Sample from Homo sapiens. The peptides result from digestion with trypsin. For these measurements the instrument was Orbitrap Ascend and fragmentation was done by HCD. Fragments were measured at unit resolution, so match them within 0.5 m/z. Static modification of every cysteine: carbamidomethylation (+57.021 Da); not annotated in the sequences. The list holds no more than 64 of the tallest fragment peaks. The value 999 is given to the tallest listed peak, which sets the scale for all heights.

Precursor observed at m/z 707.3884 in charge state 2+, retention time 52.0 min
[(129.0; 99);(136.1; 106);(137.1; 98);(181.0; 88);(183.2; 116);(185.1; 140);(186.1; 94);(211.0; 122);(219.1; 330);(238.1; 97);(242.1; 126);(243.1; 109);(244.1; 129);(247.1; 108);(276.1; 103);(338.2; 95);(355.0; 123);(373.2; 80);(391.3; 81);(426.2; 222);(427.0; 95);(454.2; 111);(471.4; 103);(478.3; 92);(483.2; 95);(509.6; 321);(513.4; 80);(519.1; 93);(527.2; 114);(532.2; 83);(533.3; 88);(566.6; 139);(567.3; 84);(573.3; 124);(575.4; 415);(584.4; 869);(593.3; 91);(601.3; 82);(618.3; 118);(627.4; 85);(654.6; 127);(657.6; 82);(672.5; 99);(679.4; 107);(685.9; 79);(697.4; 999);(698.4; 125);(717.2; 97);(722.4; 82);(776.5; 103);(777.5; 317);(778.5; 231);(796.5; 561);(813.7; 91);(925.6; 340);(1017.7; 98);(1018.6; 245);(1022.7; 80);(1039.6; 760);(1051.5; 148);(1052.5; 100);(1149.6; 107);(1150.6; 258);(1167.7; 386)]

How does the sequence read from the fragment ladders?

The precursor ion (m/z 707.3884, charge 2+) has a neutral mass of 1412.762 Da.

y ladder (C-terminus first), start = water + proton (19.018):
y ion 185.1: +166.1 = an open gap
y ion 426.2: +241.1 = a gap that fits K/Q + L/I (order open)
y ion 527.2: +101.0 = T
y ion 584.4: +57.2 = G
y ion 697.4: +113.0 = L/I
y ion 796.5: +99.1 = V
y ion 925.6: +129.1 = E
y ion 1039.6: +114.0 = N
y ion 1167.7: +128.1 = K/Q
MH+ exceeds the last y ion by 246.1, corresponding to a gap that fits D + M, or F + V, or M(+15.99) + V (order open)

b series, N-terminal residue first, counted from a proton (1.007):
b2 247.1: +246.1 = a gap that fits D + M, or F + V, or M(+15.99) + V (order open)
b ion 618.3: +371.2 = an open gap

So far the sequence reads (246.1 Da)(K/Q)NEVLGT(241.1 Da)(166.1 Da), with masses in place of the unread parts. Leu and Ile weigh the same, so both are written L.

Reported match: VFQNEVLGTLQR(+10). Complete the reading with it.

246.1: VF, 246.137 by calculation
241.1: LQ, 241.143 by calculation
166.1: R(+10), 166.109 by calculation
Its calculated mass is 1412.765 Da, and the precursor gives 1412.762.

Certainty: 0.99
Ions assigned: 697.4: y6 | 584.4: y5 | 1039.6: y9 | 796.5: y7 | 575.4: y10-H2O 2+ | 1167.7: y10 | 925.6: y8 | 219.1: a2 | 1150.6: y10-NH3 | 426.2: y3 | 185.1: y1 | 618.3: b5 | 527.2: y4 | 247.1: b2 | 1149.6: y10-H2O | 567.3: y5-NH3 | 601.3: b5-NH3